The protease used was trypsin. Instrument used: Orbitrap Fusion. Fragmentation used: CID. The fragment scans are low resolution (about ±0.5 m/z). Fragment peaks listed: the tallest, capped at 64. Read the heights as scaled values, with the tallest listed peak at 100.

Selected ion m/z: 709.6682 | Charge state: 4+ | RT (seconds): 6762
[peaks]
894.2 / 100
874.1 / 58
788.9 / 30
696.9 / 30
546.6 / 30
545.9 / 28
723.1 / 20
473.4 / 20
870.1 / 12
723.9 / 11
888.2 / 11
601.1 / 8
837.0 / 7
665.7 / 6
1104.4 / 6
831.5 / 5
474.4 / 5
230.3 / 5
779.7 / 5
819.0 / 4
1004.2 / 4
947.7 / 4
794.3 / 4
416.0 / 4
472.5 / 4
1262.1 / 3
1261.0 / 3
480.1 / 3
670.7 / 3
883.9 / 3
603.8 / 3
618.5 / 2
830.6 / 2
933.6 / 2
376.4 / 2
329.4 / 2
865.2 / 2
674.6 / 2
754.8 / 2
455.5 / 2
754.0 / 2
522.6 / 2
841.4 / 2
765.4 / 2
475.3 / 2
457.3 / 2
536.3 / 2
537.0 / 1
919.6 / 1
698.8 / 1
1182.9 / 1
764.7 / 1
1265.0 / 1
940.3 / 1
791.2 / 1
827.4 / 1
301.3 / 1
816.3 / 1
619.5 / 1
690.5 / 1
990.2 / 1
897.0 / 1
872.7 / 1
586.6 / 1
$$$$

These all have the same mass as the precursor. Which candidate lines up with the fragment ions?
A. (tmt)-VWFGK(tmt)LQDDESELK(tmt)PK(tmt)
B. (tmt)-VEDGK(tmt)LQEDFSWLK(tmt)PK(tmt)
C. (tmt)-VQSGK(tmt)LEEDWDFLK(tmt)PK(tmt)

Choice C, (tmt)-VQSGK(tmt)LEEDWDFLK(tmt)PK(tmt).

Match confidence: 0.99
Fragment annotation:
ion	m/z
b1	329.4
y1	376.4
y3(2+)	416.0
y4(2+)	472.5
y2	473.4
y2+i	474.4
b5(2+)	480.1
y5(2+)	545.9
b7(2+) or b4	601.1
b8(2+)	665.7
y7(2+)	696.9
b9(2+)	723.1
b14(3+)	788.9
y3	830.6